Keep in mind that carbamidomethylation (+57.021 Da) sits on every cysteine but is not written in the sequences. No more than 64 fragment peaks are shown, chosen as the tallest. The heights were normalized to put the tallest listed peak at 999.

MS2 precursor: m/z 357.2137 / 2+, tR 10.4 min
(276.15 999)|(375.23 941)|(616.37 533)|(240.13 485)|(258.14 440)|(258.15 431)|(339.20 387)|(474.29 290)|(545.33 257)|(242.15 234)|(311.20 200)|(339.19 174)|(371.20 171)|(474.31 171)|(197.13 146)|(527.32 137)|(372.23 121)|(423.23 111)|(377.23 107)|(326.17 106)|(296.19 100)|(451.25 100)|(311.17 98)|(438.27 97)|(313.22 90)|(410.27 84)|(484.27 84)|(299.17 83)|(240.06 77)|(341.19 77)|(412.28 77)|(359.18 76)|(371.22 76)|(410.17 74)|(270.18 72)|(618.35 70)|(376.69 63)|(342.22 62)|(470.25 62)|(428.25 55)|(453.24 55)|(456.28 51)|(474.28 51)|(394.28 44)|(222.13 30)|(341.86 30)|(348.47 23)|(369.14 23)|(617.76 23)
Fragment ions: 276.15 = y2; 375.23 = y3; 474.29 = y4; 545.33 = y5; 616.37 = y6; 240.13 = b3; 339.20 = b4; 438.27 = b5; 258.15 = y2-H2O; 456.28 = y4-H2O; 527.32 = y5-H2O; 222.13 = b3-H2O; 242.15 = int. AAV; 270.18 = int. AVV
Shortlist:
* PAAVVEK, probability 0.98
Mods: none; Formula: C32H56N8O10; Matched intensity: 59%; Bonds covered: 5 of 6; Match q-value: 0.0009; Protein's organism: Caulobacter vibrioides; Observed mass: 712.413 Da; Residues whose order the peaks leave open: E6-K7

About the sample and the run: Sample from Caulobacter vibrioides NA1000. Conditions of this sample: strain: NA1000; medium: PYE. Cleaved with trypsin. Spectra from timsTOF Pro.